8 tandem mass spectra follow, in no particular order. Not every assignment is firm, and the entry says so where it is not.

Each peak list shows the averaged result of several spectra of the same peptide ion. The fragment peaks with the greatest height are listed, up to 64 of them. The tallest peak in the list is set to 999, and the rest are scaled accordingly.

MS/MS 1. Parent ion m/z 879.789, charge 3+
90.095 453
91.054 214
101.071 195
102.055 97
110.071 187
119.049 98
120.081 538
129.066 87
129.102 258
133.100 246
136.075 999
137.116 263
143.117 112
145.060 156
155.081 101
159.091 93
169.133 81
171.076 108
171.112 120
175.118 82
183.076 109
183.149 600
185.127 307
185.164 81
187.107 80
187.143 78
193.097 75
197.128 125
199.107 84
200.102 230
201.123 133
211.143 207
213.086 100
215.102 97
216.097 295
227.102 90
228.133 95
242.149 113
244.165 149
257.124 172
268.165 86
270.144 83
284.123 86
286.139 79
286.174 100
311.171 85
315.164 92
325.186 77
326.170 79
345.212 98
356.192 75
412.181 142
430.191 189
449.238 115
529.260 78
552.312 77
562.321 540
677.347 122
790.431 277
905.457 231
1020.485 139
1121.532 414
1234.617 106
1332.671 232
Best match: AQGVQLTAK(+43.01)LGYPITDDLDIYTR(+43.01) (0.60)
Fragment assignments: 101.071 -> immonium Q; 136.075 -> immonium Y; 183.076 -> b2-NH3; 200.102 -> b2; 257.124 -> b3; 356.192 -> b4; 677.347 -> b13-NH3++

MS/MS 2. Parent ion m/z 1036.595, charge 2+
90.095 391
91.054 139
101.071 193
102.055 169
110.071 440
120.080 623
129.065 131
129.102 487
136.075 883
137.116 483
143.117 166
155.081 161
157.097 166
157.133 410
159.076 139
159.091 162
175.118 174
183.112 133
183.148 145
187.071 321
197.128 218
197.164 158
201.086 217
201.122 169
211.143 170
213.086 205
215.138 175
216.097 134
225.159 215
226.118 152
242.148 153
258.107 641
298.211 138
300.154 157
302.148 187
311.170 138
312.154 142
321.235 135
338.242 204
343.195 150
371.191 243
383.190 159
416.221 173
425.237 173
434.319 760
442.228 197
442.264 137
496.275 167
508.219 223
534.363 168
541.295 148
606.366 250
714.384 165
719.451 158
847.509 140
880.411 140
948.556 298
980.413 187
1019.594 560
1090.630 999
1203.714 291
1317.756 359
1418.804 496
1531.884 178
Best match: LAVGEALTNIAATQIGDIK(+8.01)R(+10.01) (0.99)
Fragment assignments: 101.071 -> immonium Q; 102.055 -> immonium E; 157.133 -> a2; 258.107 -> internal GEA; 321.235 -> y2; 343.195 -> internal TQI; 371.191 -> internal GEAL; 434.319 -> y3; 442.264 -> internal LTNI; 541.295 -> b6; 606.366 -> y5; 719.451 -> y6; 847.509 -> y7; 948.556 -> y8; 1019.594 -> y9; 1090.630 -> y10; 1203.714 -> y11; 1317.756 -> y12; 1418.804 -> y13; 1531.884 -> y14

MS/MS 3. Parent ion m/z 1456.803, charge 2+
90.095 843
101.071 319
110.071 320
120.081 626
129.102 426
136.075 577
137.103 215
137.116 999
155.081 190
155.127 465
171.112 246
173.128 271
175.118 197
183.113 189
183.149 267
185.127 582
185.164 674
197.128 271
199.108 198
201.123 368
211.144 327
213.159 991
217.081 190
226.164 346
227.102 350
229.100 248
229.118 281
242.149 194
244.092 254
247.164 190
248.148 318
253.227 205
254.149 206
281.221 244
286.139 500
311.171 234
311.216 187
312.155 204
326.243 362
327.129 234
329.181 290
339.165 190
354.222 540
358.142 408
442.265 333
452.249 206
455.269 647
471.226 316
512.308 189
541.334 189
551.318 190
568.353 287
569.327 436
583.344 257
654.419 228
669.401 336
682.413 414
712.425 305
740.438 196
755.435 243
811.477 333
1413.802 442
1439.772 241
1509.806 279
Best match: LVLADGLIDASAQK(+8.01)PEMIIDAATLTGAAK(+8.01) (0.99)
Fragment assignments: 101.071 -> immonium Q; 137.116 -> y1-H2O; 155.127 -> y1; 185.164 -> a2; 213.159 -> b2; 226.164 -> y2; 244.092 -> internal ADG; 286.139 -> internal DGL; 326.243 -> b3; 354.222 -> y4; 358.142 -> internal PEM; 455.269 -> y5; 471.226 -> internal PEMI; 512.308 -> b5; 541.334 -> a6; 551.318 -> b6-H2O; 568.353 -> y6; 569.327 -> b6; 654.419 -> a7; 669.401 -> y7; 682.413 -> b7; 740.438 -> y8; 811.477 -> y9; 1509.806 -> y15

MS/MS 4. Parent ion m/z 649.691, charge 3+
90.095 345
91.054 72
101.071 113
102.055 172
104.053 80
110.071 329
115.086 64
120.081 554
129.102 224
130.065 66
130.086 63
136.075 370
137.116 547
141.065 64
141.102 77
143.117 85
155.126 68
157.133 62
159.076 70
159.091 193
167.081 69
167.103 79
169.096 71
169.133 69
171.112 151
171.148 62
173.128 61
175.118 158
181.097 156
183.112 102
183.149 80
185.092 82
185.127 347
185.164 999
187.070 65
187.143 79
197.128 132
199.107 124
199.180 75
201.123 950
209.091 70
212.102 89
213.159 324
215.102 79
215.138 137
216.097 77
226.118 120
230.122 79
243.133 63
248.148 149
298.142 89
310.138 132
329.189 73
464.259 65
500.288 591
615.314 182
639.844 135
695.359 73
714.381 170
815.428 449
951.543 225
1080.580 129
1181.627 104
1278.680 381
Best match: LVDIVEPTEK(+8.01)TVDALMR(+10.01) (0.99)
Fragment assignments: 102.055 -> immonium E; 104.053 -> immonium M; 185.127 -> y1; 185.164 -> a2; 213.159 -> b2; 464.259 -> internal PTEK(+8.01); 500.288 -> y4; 615.314 -> y5; 639.844 -> y11++; 695.359 -> y12-H2O++; 714.381 -> y6; 815.428 -> y7; 951.543 -> y8; 1080.580 -> y9; 1181.627 -> y10; 1278.680 -> y11

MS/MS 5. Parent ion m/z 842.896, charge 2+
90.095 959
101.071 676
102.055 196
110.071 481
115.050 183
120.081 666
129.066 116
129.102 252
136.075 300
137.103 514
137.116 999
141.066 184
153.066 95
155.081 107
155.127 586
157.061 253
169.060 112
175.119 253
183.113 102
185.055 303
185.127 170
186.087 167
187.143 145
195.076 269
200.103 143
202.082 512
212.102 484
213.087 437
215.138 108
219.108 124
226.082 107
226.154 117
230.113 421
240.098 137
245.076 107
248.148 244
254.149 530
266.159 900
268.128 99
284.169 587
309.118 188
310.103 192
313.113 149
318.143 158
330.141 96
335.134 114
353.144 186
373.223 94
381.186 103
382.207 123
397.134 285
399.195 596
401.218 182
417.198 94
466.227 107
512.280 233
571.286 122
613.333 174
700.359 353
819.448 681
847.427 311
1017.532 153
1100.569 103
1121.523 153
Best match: SNQM(+57.02)TGLFSTIDE(+57.02)K (0.30); alternatively SNQM(+57.02)TGLFSTID(+57.02)EK (0.25)
The doubt is over which residue is modified.
Fragment assignments, assuming the first: 101.071 -> immonium Q; 120.081 -> immonium F; 129.102 -> y1-H2O; 185.055 -> b2-NH3; 202.082 -> b2; 313.113 -> b3-NH3; 330.141 -> b3

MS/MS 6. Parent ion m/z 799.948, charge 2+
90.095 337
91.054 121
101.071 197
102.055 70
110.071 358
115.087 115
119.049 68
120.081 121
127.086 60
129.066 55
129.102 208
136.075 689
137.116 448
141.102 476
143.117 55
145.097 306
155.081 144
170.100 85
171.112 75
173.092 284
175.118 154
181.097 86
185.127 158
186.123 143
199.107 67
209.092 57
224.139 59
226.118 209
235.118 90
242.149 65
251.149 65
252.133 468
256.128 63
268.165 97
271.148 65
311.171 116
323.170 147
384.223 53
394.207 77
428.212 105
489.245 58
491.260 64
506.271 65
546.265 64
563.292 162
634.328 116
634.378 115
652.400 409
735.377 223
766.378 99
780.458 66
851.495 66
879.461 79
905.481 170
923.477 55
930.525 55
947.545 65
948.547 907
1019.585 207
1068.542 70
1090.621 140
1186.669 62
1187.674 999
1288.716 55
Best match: AAPATPAAPAQPGLLSR(+10.01) (0.99)
Fragment assignments: 101.071 -> immonium Q; 115.087 -> a2; 185.127 -> y1; 268.165 -> internal PGL; 311.171 -> b4; 394.207 -> b5-H2O; 491.260 -> b6-H2O; 652.400 -> y6; 780.458 -> y7; 851.495 -> y8; 948.547 -> y9; 1019.585 -> y10; 1090.621 -> y11; 1187.674 -> y12; 1288.716 -> y13

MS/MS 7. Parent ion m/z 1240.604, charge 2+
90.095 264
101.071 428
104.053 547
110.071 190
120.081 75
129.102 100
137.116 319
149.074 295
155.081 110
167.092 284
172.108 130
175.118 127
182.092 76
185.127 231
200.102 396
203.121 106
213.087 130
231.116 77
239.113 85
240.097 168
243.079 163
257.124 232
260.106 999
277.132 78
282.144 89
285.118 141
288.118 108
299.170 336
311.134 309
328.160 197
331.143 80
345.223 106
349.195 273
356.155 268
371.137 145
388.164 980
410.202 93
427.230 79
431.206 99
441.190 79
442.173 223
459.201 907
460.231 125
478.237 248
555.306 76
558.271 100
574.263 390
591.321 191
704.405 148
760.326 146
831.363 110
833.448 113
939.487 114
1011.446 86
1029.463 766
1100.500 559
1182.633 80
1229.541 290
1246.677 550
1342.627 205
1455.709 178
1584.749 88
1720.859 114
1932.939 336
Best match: MQQAVPDK(+8.01)ELLEAPTAGEGATC(+57.02)R (0.60)
Fragment assignments: 101.071 -> immonium Q; 104.053 -> immonium M; 175.118 -> y1; 243.079 -> b2-NH3; 260.106 -> b2; 299.170 -> internal QAV; 328.160 -> internal QQA; 349.195 -> internal PDK(+8.01); 371.137 -> b3-NH3; 388.164 -> b3; 427.230 -> internal QQAV; 431.206 -> a4; 441.190 -> b4-H2O; 442.173 -> b4-NH3; 459.201 -> b4; 478.237 -> internal PDK(+8.01)E; 558.271 -> b5; 591.321 -> internal PDK(+8.01)EL; 704.405 -> internal PDK(+8.01)ELL

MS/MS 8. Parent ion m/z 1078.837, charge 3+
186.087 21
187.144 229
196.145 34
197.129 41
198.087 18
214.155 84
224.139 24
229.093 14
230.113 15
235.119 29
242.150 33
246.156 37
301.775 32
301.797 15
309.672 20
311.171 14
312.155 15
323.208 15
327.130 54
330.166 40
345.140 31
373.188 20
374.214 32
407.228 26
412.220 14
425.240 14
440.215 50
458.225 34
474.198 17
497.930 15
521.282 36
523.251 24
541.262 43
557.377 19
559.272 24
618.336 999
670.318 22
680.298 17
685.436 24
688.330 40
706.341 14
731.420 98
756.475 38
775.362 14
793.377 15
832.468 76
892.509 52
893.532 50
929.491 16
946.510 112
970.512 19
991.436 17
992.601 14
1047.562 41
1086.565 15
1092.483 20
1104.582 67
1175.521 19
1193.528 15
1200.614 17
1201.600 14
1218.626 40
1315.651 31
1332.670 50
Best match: TGNELT(+79.97)LDGATFSAETTLNNGTNTIPFQAR (0.25); alternatively T(+79.97)GNELTLDGATFSAETTLNNGTNTIPFQAR (0.15); alternatively TGNELTLDGATFSAET(+79.97)TLNNGTNTIPFQAR (0.15); alternatively TGNELTLDGAT(+79.97)FSAETTLNNGTNTIPFQAR (0.15)
The doubt is over which residue is modified.
Fragment assignments, assuming the first: 229.093 -> internal NN; 230.113 -> internal GAT; 246.156 -> y2; 309.672 -> y5++; 345.140 -> internal DGAT; 373.188 -> internal PFQ; 374.214 -> y3; 521.282 -> y4; 618.336 -> y5; 731.420 -> y6; 832.468 -> y7; 929.491 -> y8-NH3; 946.510 -> y8; 1047.562 -> y9; 1086.565 -> y10-H2O; 1104.582 -> y10; 1200.614 -> y11-H2O; 1201.600 -> y11-NH3; 1218.626 -> y11; 1315.651 -> y12-NH3; 1332.670 -> y12

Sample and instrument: Source species: Escherichia coli. Acquired with HCD fragmentation.